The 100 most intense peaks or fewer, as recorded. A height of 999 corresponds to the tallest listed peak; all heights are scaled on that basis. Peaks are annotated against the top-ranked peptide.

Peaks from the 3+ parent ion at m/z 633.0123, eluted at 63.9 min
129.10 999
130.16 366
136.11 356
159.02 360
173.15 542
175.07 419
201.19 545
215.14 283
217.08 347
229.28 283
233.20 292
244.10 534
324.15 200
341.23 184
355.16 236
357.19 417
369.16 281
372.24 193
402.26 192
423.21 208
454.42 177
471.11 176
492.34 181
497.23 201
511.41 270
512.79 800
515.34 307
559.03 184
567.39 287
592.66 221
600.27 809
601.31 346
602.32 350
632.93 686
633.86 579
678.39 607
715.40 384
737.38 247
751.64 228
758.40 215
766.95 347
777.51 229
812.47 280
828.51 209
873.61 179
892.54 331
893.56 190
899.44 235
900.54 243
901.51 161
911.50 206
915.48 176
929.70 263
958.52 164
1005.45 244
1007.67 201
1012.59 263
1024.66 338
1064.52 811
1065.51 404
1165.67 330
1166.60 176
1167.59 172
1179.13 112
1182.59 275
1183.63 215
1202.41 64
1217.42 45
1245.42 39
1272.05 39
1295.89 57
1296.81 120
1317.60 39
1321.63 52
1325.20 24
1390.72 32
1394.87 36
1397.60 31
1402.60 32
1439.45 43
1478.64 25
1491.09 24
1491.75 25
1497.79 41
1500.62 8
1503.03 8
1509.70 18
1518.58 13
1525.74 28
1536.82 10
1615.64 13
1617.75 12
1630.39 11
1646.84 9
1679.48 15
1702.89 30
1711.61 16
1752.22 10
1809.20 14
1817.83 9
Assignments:
m/z 244.10: y2
m/z 372.24: y3
m/z 600.27: y5
m/z 899.44: y8
m/z 1012.59: y9
m/z 1182.59: y11
m/z 1295.89: y12
m/z 217.08: b2
m/z 173.15: b3²⁺
m/z 402.26: b4
m/z 602.32: b6
m/z 715.40: b7
m/z 592.66: b12²⁺
m/z 1525.74: b15
m/z 129.10: y1-H2O
m/z 355.16: y3-NH3
m/z 1497.79: a15
m/z 1165.67: b12-H2O or y11-NH3
m/z 601.31: y5 13C
Likeliest peptide: TDQGTVIGLLNANPMKPK (near certain, 99%)
Bonds covered: 11 of 17
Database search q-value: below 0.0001
Measured neutral mass: 1896.015 Da

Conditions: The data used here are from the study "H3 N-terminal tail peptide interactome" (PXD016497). Source species: Xenopus laevis. Sample details: material: egg extract; extract: biotinylated H3.3 N-terminal tail peptide pull-down, streptavidin beads. Proteins were cut into peptides with trypsin. Instrument: Orbitrap Fusion (fragmentation by HCD). Fragment tolerance: 0.5 m/z.